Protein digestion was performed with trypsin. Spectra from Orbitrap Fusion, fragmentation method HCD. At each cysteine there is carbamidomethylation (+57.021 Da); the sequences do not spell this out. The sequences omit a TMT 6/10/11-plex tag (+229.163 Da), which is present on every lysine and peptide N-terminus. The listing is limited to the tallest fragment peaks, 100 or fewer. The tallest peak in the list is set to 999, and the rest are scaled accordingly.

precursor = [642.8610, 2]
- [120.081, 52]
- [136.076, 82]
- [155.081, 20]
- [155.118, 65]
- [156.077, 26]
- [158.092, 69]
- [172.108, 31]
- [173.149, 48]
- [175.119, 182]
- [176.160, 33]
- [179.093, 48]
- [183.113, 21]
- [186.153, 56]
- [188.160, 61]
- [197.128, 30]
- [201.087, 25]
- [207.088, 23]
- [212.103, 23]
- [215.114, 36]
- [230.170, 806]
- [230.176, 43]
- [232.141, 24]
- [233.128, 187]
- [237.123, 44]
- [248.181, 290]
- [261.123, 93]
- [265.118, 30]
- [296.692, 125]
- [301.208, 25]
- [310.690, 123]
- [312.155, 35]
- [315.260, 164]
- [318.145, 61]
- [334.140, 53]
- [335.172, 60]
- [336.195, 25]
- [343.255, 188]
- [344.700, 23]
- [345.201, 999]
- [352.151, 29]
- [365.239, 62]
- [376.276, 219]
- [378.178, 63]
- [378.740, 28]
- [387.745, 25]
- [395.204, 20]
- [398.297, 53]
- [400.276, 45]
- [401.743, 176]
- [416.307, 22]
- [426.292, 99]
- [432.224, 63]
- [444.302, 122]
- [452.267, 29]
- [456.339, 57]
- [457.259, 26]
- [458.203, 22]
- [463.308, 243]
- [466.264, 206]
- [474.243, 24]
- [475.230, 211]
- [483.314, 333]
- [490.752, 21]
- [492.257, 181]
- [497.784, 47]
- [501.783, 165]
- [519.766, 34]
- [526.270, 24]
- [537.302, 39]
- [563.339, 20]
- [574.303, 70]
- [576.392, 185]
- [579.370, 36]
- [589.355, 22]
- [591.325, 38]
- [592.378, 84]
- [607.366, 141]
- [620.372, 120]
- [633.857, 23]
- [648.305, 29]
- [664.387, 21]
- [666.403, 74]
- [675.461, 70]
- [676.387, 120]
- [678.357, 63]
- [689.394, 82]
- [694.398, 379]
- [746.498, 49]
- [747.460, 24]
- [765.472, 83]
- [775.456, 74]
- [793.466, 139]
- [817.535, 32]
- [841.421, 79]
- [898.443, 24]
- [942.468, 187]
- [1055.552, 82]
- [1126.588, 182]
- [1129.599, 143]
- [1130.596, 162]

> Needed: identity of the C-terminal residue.
It is arginine (R).

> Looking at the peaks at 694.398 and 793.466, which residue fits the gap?
The residue matching the gap of 99.068 is valine (V), residue mass 99.068.

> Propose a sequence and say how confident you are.
LTYSVPYGR (99%)

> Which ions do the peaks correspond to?
Imm-Y at 136.076, y1-NH3+ at 158.092, y1+ at 175.119, y2-NH3+ at 215.114, whole tag at 230.170, y2+ at 232.141, a1+ at 315.260, int PYG at 318.145, int TYS-H2O at 334.140, b1+ at 343.255, int TYS at 352.151, y3-NH3+ at 378.178, y3+ at 395.204, a2+ at 416.307, b2-H2O+ at 426.292, b2+ at 444.302, y4-H2O+ at 474.243, y4-NH3+ at 475.230, y4+ at 492.257, y5-NH3+ at 574.303, a3+ at 579.370, b3-H2O+ at 589.355, y5+ at 591.325, b3+ at 607.366, p-H2O++ at 633.857, a4+ at 666.403, b4-H2O+ at 676.387, y6+ at 678.357, b4+ at 694.398, a5+ at 765.472, b5-H2O+ at 775.456, b5+ at 793.466, y7+ at 841.421, y8+ at 942.468

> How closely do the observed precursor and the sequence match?
Against the calculated m/z of 642.8611, the error is -0.2 ppm.

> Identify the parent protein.
Murinoglobulin-1 (Mug1, Q03626), residues 654 to 662; number of other genes with the same peptide: 2.

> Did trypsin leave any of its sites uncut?
It has none.

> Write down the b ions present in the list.
b1, b2, b3, b4 and b5.